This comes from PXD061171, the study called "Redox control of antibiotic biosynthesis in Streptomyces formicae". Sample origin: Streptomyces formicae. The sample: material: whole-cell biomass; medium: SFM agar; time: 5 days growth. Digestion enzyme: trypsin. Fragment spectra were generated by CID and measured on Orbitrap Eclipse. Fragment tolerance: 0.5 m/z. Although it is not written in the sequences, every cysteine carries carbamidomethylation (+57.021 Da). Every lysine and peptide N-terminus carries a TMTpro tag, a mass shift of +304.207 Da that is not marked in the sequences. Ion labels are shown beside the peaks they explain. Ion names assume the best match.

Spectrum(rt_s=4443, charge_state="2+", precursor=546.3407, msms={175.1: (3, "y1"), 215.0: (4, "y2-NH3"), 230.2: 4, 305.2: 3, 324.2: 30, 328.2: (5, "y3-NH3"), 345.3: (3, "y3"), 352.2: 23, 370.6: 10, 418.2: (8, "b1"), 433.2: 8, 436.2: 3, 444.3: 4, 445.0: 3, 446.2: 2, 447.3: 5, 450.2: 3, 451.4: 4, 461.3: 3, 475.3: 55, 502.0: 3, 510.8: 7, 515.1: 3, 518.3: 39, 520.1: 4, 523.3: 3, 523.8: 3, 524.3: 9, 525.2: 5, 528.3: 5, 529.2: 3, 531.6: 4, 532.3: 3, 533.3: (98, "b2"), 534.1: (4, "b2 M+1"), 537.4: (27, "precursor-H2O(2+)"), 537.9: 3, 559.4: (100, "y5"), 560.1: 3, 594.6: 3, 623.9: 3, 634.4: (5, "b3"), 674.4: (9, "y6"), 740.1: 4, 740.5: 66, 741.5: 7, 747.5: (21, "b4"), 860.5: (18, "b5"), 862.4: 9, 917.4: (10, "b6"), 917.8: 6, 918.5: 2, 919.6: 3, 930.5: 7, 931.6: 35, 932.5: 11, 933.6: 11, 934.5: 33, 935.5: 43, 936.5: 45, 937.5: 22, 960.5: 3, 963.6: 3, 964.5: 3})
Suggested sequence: LDTLIGR
Chance of being right: 80%
Lower-ranked matches: LDTILGR (confidence 15%)